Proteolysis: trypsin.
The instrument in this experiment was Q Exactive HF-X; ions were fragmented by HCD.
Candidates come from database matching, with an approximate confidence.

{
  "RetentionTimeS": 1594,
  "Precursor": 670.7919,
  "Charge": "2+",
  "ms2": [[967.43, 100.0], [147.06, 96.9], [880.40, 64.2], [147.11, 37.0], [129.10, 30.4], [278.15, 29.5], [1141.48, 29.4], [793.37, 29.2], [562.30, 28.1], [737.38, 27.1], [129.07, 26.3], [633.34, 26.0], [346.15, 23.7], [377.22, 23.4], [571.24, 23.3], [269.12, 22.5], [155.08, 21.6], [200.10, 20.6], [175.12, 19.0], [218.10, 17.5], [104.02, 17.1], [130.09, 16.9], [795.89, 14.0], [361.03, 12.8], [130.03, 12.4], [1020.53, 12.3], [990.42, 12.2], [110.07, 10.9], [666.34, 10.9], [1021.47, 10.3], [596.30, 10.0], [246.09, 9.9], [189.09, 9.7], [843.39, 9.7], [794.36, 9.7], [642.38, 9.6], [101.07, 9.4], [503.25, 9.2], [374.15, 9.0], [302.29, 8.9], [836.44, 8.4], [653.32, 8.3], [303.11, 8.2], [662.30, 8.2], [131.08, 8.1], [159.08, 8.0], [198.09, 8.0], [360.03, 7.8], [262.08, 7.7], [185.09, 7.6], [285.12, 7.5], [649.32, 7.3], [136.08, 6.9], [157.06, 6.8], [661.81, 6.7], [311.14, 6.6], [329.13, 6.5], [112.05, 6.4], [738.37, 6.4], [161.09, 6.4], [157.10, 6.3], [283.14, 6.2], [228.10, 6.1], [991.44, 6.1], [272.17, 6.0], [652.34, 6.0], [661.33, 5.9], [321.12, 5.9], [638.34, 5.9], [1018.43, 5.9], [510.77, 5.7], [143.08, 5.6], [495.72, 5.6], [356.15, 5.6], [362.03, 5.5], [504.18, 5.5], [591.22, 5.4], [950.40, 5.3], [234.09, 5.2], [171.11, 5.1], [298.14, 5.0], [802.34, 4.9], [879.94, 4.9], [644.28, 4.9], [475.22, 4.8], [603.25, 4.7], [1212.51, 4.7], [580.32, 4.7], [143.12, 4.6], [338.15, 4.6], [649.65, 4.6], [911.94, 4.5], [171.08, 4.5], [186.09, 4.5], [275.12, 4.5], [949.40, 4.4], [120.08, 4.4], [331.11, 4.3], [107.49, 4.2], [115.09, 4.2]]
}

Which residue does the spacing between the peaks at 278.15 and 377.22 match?
The gap amounts to 99.07; the matching residue is valine (V) at residue mass 99.07.

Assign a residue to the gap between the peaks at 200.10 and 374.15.
The spacing comes out at 174.05. That corresponds to cysteine (C) with propionamide, residue mass 174.05.

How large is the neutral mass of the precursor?
In daltons, 1339.569, from (m/z − 1.00728) × 2.

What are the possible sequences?
  AGAC(+71.04)SSC(+57.02)AGQVMK	90%

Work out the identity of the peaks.
101.07 → a2
129.07 → b2
129.10 → y1-H2O
130.09 → y1-NH3
147.11 → y1
200.10 → b3
278.15 → y2
303.11 → internal GAC(+71.04)
346.15 → a4
374.15 → b4
377.22 → y3
475.22 → y9-H2O(2+)
562.30 → y5
571.24 → y10(2+)
633.34 → y6
793.37 → y7
880.40 → y8
950.40 → y9-NH3
967.43 → y9
1141.48 → y10
1212.51 → y11